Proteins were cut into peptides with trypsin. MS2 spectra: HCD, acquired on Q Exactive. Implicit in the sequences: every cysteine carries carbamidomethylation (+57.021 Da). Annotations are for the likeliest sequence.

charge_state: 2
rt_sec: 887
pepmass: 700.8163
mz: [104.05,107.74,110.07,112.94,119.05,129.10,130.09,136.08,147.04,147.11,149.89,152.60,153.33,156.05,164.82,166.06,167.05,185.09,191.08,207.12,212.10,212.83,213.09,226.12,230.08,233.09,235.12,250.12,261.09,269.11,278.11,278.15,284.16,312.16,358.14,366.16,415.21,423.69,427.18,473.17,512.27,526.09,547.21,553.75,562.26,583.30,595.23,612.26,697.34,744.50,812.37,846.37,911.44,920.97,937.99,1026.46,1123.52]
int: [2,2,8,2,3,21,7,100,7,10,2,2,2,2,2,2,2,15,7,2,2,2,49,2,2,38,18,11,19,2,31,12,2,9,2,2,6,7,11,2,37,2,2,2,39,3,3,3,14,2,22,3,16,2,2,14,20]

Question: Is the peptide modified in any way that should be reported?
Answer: No, none to report.

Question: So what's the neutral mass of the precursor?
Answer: Multiplying (m/z − 1.00728) by 2 gives a neutral mass of 1399.618 Da.

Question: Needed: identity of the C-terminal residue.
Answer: Lysine, K.

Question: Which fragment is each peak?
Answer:
* 147.11 = y1
* 278.15 = y2
* 415.21 = y3
* 512.27 = y4
* 583.30 = y5
* 697.34 = y6
* 812.37 = y7
* 911.44 = y8
* 1026.46 = y9
* 1123.52 = y10
* 562.26 = y10++
* 278.11 = b2
* 129.10 = y1-H2O
* 130.09 = y1-NH3
* 553.75 = y10-NH3++
* 261.09 = b2-NH3
* 358.14 = b3-NH3
* 473.17 = b4-NH3
* 250.12 = a2
* 185.09 = internal-PD-CO
* 207.12 = internal-PH-CO
* 212.10 = internal-NP
* 213.09 = internal-PD
* 230.08 = internal-DN
* 235.12 = internal-PH
* 269.11 = internal-HM
* 312.16 = internal-PDV
* 366.16 = internal-PHM
* 427.18 = internal-PDVD
* 612.26 = internal-PDVDNA
* 104.05 = immonium M
* 110.07 = immonium H
* 136.08 = immonium Y

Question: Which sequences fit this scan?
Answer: YNPDVDNAPHMK, probability 99%

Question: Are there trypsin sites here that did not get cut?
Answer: Zero missed sites.